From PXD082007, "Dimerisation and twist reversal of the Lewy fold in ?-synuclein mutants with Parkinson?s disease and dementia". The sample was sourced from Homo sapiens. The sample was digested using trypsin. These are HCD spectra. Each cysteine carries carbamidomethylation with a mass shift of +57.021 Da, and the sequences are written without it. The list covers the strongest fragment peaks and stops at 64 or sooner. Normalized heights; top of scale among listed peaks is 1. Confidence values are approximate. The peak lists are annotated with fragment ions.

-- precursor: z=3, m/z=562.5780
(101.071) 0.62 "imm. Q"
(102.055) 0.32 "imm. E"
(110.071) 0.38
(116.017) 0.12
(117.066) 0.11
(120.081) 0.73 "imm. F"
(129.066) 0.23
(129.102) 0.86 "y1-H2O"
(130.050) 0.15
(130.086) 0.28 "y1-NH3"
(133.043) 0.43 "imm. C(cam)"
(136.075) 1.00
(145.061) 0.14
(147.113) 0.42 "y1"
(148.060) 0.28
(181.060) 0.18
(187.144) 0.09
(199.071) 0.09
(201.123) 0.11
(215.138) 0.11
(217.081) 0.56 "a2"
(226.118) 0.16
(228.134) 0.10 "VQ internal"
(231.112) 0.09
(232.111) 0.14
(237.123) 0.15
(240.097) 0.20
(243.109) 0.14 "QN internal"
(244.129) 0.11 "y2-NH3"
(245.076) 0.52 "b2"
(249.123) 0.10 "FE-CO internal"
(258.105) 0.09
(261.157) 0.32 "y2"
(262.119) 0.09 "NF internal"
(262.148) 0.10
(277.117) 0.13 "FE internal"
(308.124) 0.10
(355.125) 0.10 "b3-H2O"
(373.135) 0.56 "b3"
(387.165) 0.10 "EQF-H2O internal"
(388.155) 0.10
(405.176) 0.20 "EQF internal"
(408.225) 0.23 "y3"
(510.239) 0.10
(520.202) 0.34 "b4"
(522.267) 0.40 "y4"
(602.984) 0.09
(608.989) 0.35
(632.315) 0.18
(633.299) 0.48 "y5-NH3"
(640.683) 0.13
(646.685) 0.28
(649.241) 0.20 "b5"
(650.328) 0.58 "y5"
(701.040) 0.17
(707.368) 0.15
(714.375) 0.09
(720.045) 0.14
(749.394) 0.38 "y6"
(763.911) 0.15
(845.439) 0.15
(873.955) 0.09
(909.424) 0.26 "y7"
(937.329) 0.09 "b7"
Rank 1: DEQFEQCVQNFNK
Confidence: firm
Competing matches: none
Mods: only the fixed ones | Elemental formula: C71H104N20O26S | Calculated monoisotopic mass: 1684.7151 Da | Matched intensity: 61% | Bonds covered: 11 of 12 | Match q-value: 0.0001 | Source protein: Myc box-dependent-interacting protein 1 (BIN1, O00499) | Location: 41-53 | Protein's organism: Homo sapiens | Residues the ladder does not order: D1-E2